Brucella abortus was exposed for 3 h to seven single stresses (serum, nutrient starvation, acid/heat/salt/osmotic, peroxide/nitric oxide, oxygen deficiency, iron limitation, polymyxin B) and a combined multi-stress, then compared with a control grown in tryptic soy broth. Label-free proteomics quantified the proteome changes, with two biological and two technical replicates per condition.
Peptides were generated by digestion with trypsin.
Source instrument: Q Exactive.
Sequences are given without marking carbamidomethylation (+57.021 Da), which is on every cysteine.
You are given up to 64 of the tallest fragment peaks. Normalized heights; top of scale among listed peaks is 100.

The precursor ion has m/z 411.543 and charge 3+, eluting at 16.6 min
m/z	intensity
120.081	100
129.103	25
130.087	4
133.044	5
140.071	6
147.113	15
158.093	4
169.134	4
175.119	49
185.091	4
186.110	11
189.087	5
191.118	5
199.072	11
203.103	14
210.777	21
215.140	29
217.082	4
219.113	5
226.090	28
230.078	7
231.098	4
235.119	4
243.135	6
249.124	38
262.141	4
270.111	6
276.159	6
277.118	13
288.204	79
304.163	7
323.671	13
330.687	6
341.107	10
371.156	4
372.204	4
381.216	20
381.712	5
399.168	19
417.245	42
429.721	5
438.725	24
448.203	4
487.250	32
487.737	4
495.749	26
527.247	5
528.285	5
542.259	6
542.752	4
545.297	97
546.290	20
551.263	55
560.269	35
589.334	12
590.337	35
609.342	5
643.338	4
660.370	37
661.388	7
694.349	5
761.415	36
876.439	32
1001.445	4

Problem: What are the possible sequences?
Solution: {"IENDTDKELR": "almost certain, 99%"}

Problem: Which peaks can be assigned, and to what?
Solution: 158.09 is y1-NH3; 175.12 is y1; 189.09 is DT-CO internal; 199.07 is DT-H2O internal; 215.14 is a2; 217.08 is DT internal; 230.08 is ND internal; 243.14 is b2; 288.20 is y2; 330.69 is y5(2+); 372.20 is y6-H2O(2+); 381.22 is y6(2+); 417.25 is y3; 429.72 is y7-H2O(2+); 438.73 is y7(2+); 495.75 is y8(2+); 551.26 is y9-H2O(2+); 560.27 is y9(2+); 643.34 is y5-NH3; 660.37 is y5; 761.42 is y6; 876.44 is y7

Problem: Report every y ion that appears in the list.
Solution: y1, y2, y3, y5, y6, y7, y8 and y9.

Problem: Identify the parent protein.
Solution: Uncharacterized protein (BruAb1_1196, Q57CV0), residues 56 to 65.

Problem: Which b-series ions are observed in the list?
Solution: b2.